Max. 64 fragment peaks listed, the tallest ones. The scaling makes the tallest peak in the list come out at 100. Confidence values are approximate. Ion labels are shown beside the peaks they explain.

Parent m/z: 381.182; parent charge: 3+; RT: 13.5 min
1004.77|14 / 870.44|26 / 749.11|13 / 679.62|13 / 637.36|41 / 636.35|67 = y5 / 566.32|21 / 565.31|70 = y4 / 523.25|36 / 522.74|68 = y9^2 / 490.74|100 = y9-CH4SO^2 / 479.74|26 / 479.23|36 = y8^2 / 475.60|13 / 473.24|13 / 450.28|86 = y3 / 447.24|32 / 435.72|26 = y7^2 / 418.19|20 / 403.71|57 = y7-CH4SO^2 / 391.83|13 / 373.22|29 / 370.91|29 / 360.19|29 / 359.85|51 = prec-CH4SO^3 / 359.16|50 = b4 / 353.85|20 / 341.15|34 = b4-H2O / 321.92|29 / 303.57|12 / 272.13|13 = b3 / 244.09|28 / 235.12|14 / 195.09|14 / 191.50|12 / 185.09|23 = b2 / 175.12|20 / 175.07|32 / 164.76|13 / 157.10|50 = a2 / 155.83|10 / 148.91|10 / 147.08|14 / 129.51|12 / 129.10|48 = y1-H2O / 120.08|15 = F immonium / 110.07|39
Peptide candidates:
1. PSSSM(ox)ADFRK - very strong, 99%
Monoisotopic mass: 1140.5234 Da
Matched intensity: 55%
Bonds covered: 7 of 9
Protein: NAD-dependent protein deacylase sirtuin-5, mitochondrial (SIRT5, Q9NXA8)
Position in protein: 36-45
Organism: Homo sapiens
Measured neutral mass: 1140.524 Da
Order not shown by the fragments: F8-K10

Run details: The specimen is from Homo sapiens. Cleaved with trypsin. Fragmented by HCD.